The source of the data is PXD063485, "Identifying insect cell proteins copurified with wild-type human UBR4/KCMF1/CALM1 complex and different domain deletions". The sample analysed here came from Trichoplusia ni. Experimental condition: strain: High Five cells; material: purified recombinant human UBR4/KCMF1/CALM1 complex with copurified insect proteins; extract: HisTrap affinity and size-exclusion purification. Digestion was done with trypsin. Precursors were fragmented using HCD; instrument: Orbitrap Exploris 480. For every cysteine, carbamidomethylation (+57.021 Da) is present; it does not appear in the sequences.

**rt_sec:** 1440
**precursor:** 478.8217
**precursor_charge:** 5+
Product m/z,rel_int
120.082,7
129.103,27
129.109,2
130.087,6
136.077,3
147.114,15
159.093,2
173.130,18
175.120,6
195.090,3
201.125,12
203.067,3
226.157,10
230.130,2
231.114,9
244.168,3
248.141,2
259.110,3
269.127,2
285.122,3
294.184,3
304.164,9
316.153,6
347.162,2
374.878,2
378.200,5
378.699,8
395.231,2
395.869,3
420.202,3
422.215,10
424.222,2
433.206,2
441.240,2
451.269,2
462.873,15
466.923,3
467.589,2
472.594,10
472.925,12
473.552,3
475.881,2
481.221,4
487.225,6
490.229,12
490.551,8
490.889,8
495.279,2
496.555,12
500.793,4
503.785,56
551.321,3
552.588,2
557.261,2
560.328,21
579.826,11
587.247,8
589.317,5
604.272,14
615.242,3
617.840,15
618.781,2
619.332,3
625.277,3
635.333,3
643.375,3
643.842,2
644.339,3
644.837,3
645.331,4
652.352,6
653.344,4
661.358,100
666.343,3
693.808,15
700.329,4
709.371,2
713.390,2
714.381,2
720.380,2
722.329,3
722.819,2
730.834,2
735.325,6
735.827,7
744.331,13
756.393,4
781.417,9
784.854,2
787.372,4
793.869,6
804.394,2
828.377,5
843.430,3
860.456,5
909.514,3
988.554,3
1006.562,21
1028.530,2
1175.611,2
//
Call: HGPQHSMRPENDTVSLNGEER
Chance of being right: 99%
PTMs: none
Calculated monoisotopic mass: 2389.0829 Da
Explained intensity: 21%
Bond coverage: 12 of 20
Taxon: Trichoplusia ni
Order not fixed by the main ion series: H1-G2, S6-D12, S15-L16
Ions assigned:
| m/z | ion |
|---|---|
| 693.808 | b12^2 |
| 462.873 | b12^3 |
| 604.272 | y5 |
| 744.331 | b13^2 |
| 490.229 | y4 |
| 496.555 | b13^3 |
| 304.164 | y2 |
| 587.247 | y5-NH3 |
| 735.827 | b13-H2O^2 iso1 |
| 175.120 | y1 |
| 735.325 | b13-H2O^2 |
| 316.153 | internal-DTV |
| 793.869 | b14^2 |
| 828.377 | b15-H2O^2 |
| 700.329 | y18^3 |
| 195.090 | b2 |
| 420.202 | b4 |
| 557.261 | b5 |
| 433.206 | y3 |
| 784.854 | b14-H2O^2 |
| 804.394 | y7 |